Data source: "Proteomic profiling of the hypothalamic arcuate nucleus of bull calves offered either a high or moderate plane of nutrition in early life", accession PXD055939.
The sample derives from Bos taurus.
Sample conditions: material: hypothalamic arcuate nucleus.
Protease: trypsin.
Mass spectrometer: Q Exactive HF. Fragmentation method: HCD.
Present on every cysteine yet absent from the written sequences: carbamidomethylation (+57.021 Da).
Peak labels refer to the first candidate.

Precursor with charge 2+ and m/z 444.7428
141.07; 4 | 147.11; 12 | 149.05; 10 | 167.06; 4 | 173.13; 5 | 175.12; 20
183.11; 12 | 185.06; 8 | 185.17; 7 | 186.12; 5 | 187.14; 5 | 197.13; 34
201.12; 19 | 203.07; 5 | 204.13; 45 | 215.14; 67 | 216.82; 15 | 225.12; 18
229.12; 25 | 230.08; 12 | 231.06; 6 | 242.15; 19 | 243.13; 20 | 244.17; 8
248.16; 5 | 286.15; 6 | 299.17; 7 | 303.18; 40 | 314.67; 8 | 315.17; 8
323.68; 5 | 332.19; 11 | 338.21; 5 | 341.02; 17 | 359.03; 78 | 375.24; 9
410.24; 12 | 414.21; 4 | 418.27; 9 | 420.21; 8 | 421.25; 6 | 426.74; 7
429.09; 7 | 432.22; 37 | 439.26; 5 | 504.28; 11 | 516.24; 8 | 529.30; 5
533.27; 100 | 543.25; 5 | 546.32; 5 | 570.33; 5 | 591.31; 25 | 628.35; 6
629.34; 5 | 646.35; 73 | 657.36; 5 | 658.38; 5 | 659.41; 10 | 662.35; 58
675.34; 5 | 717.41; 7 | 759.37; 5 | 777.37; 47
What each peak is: 175.12 -> y1 +R; 303.18 -> y2 +Q; 432.22 -> y3 +E; 533.27 -> y4 +T; 646.35 -> y5 +L; 323.68 -> y5^2; 243.13 -> b2 +EL; 286.15 -> y2-NH3; 414.21 -> y3-H2O; 516.24 -> y4-NH3; 628.35 -> y5-H2O; 314.67 -> y5-H2O^2; 315.17 -> y5-NH3^2; 225.12 -> b2-H2O; 338.21 -> b3-H2O; 439.26 -> b4-H2O; 215.14 -> a2
Proposed sequence: ELLTEQR
Match confidence: firm
Modified residues: none | Chemical formula: C37H65N11O14 | Calculated mass: 887.4712 Da | Mass error: -0.2 ppm | Backbone bonds with an ion: 5 of 6 | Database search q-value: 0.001 | Precursor neutral mass: 887.471 Da | Order not shown by the fragments: E1-L2
Apparently also in the isolation window: LDASESLR (2+), giving 229.12 -> b2; 375.24 -> y3; 504.28 -> y4; 591.31 -> y5; 662.35 -> y6; 777.37 -> y7